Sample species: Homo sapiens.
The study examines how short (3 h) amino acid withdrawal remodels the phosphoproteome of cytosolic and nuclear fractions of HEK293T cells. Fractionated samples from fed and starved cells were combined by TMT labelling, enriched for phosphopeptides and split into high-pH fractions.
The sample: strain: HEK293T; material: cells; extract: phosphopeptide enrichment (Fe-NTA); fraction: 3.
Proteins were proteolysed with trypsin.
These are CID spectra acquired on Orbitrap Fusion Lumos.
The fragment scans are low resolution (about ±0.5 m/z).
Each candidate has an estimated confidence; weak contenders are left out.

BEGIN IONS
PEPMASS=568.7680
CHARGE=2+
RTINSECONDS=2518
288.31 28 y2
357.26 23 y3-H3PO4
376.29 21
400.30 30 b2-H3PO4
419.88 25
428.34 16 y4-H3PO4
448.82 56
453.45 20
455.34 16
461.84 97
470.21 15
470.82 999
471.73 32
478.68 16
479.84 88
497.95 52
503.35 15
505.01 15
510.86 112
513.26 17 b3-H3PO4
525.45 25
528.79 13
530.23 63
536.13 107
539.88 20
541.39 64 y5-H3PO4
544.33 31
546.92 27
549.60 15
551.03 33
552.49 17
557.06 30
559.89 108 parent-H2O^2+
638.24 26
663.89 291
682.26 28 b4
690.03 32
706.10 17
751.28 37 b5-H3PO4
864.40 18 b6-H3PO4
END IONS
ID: (+229.16)-TS(+79.97)LAS(+79.97)LR, low or (+229.16)-T(+79.97)SLAS(+79.97)LR, very low or (+229.16)-TS(+79.97)IAS(+79.97)LR, very low
Measured neutral mass: 1135.521 Da